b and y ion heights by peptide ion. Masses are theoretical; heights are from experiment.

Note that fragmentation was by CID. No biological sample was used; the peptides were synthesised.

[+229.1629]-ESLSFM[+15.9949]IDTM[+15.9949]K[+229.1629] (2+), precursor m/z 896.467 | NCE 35
<peaks>
359.213=0.11 = b1
376.276=0.22 = y1
446.245=0.22 = b2
559.329=0.33 = b3
624.359=1.00 = y3
646.361=0.22 = b4
739.386=0.22 = y4
793.429=0.33 = b5
852.470=0.22 = y5
940.465=0.22 = b6
999.505=0.11 = y6
1053.549=0.22 = b7
1168.576=1.00 = b8
1233.606=0.22 = y8
1433.722=0.11 = y10
</peaks>

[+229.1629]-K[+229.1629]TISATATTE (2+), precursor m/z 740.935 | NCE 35
<peaks>
249.108=0.02 = y2
350.156=0.02 = y3
480.318=0.15 = b5++
522.241=0.07 = y5
530.842=0.24 = b6++
566.361=0.63 = b7++
587.428=0.03 = b1
593.278=0.04 = y6
616.884=1.00 = b8++
667.408=0.32 = b9++
680.310=0.02 = y7
688.476=0.05 = b2
801.560=0.05 = b3
888.592=0.04 = b4
959.629=0.08 = b5
1060.677=0.06 = b6
1131.714=0.10 = b7
1232.761=0.05 = b8
</peaks>

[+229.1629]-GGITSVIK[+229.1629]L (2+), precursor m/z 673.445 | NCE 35
<peaks>
287.192=0.03 = b1
344.213=0.10 = b2
457.297=0.13 = b3
489.360=0.18 = y2
530.352=0.03 = y8++
558.345=0.26 = b4
602.444=0.21 = y3
607.897=1.00 = b8++
645.377=0.17 = b5
701.512=0.08 = y4
744.445=0.17 = b6
788.544=0.12 = y5
857.529=0.16 = b7
889.592=0.24 = y6
1002.676=0.04 = y7
1059.698=0.04 = y8
</peaks>

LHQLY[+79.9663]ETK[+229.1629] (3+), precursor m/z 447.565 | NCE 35
<peaks>
239.165=0.25 = y2++
251.150=0.10 = b2
303.687=0.12 = y3++
368.165=0.59 = b5++
376.276=1.00 = y1
379.209=0.03 = b3
425.201=0.20 = y4++
432.686=0.94 = b6++
477.323=0.51 = y2
481.743=0.02 = y5++
483.210=0.70 = b7++
492.293=0.28 = b4
545.773=0.04 = y6++
606.366=0.23 = y3
735.323=0.22 = b5
864.365=0.18 = b6
</peaks>

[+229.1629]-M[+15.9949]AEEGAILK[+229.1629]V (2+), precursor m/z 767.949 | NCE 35
<peaks>
377.206=0.12 = b1
448.243=0.03 = b2
475.344=0.34 = y2
577.285=0.15 = b3
588.428=0.50 = y3
701.512=0.63 = y4
706.328=0.26 = b4
709.410=1.00 = b9++
772.549=0.04 = y5
829.571=0.64 = y6
834.386=0.22 = b6
947.471=0.27 = b7
958.613=0.38 = y7
1060.555=0.18 = b8
1087.656=0.19 = y8
1158.693=0.38 = y9
</peaks>

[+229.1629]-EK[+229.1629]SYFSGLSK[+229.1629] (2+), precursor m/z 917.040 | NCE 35
<peaks>
359.213=0.10 = b1
376.276=0.31 = y1
463.308=0.31 = y2
515.792=0.03 = y7++
557.321=0.02 = b5++
559.308=0.02 = y8++
576.392=0.08 = y3
600.837=0.04 = b6++
629.348=0.12 = b7++
633.413=0.23 = y4
685.890=0.10 = b8++
716.471=0.26 = b2
720.445=0.36 = y5
729.406=0.11 = b9++
737.937=1.00 = y9++
803.503=0.17 = b3
867.514=0.36 = y6
966.566=0.23 = b4
1030.577=0.22 = y7
1113.635=0.27 = b5
1117.609=0.37 = y8
1200.667=0.14 = b6
1257.688=0.13 = b7
1370.772=0.24 = b8
1457.804=0.18 = b9
1474.867=0.14 = y9
</peaks>

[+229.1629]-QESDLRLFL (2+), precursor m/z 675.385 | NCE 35
<peaks>
279.170=0.01 = y2
358.229=0.05 = b1
479.761=0.11 = b6++
487.271=0.08 = b2
536.303=0.03 = b7++
548.355=0.07 = y4
574.303=0.03 = b3
609.838=0.07 = b8++
689.330=1.00 = b4
802.414=0.02 = b5
863.499=0.05 = y7
992.541=0.04 = y8
</peaks>

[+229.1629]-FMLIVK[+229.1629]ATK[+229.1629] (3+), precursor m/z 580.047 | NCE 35
<peaks>
376.276=0.32 = y1
377.239=0.42 = b1
453.313=0.58 = y4++
477.323=0.37 = y2
502.847=0.58 = y5++
508.279=0.47 = b2
548.361=0.68 = y3
559.389=1.00 = y6++
595.890=0.63 = b6++
615.931=0.74 = y7++
621.363=0.42 = b3
631.409=0.37 = b7++
681.933=0.89 = b8++
734.447=0.37 = b4
833.516=0.26 = b5
905.618=0.11 = y4
1004.687=0.11 = y5
</peaks>

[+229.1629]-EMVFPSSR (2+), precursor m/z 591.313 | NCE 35
<peaks>
175.119=0.05 = y1
262.151=0.03 = y2
349.183=0.01 = y3
359.213=0.32 = b1
412.210=0.02 = y7++
446.236=0.20 = y4
490.253=0.63 = b2
692.373=0.25 = y6
736.390=1.00 = b4
823.413=0.45 = y7
833.443=0.02 = b5
920.475=0.14 = b6
1007.507=0.12 = b7
</peaks>

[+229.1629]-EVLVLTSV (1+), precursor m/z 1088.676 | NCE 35
<peaks>
359.213=0.12 = b1
458.281=0.26 = b2
571.365=0.65 = b3
670.434=1.00 = b4
783.518=0.98 = b5
884.565=0.70 = b6
971.597=0.20 = b7
</peaks>

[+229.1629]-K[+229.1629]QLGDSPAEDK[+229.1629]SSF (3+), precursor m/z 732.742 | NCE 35
<peaks>
294.218=0.02 = b1++
358.247=0.06 = b2++
414.789=0.06 = b3++
443.300=0.05 = b4++
500.813=1.00 = b5++
544.329=0.21 = b6++
555.287=0.05 = y8++
587.428=0.03 = b1
592.856=0.04 = b7++
628.374=0.05 = b8++
684.828=0.01 = y11++
692.895=0.14 = b9++
697.408=0.26 = y4
715.487=0.03 = b2
741.370=0.04 = y12++
750.409=0.33 = b10++
812.435=0.10 = y5
828.571=0.01 = b3
885.592=0.03 = b4
929.038=0.01 = b11++
941.478=0.06 = y6
1000.619=0.06 = b5
1012.515=0.13 = y7
1087.651=0.04 = b6
1109.568=0.14 = y8
1196.600=0.34 = y9
1311.627=0.01 = y10
1368.648=0.03 = y11
</peaks>